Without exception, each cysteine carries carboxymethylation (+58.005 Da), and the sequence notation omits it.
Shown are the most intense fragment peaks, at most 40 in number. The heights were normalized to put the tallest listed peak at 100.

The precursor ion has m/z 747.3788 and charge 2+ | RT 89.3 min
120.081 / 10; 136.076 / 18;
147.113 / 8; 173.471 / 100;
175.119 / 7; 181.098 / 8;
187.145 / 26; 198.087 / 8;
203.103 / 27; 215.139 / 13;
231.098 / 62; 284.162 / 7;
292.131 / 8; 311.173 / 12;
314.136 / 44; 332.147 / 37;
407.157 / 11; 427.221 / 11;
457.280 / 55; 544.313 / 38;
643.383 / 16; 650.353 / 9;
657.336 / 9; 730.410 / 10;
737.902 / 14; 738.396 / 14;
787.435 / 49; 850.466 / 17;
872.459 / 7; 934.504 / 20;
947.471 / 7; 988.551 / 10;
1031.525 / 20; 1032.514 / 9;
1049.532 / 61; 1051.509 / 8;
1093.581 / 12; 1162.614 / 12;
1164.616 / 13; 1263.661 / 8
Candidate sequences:
1. TETIS[+27.9949]FGSVSPGGVK | 0.90
Chemical formula: C65H104N16O24 | Cleavages seen: 10 of 14 | Organism: Homo sapiens | Precursor neutral mass: 1492.743 Da | Order not fixed by the main ion series: T1-E2, P11-V14
Peak labels:
| m/z | ion |
|---|---|
| 120.081 | imm(F) |
| 147.113 | y1 |
| 187.145 | internal TI-CO |
| 203.103 | a2 |
| 215.139 | internal TI |
| 231.098 | b2 |
| 284.162 | internal VSP |
| 292.131 | internal FGS |
| 311.173 | internal PGGV |
| 314.136 | b3-H2O |
| 332.147 | b3 |
| 407.157 | internal S[+27.9949]FGS |
| 427.221 | b4-H2O |
| 457.280 | y5 |
| 544.313 | y6 |
| 643.383 | y7 |
| 730.410 | y8 |
| 787.435 | y9 |
| 934.504 | y10 |
| 1031.525 | y11-H2O |
| 1032.514 | y11-NH3 |
| 1049.532 | y11 |
| 1162.614 | y12 |
| 1263.661 | y13 |

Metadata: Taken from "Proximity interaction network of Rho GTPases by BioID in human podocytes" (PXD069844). The analysed material came from Homo sapiens. Sample details: material: immortalized podocytes, streptavidin pulldown; treatment: BioID bait Rac1; genotype: nucleotide-free mutant. Enzyme: trypsin. The measurements were made on Orbitrap Fusion.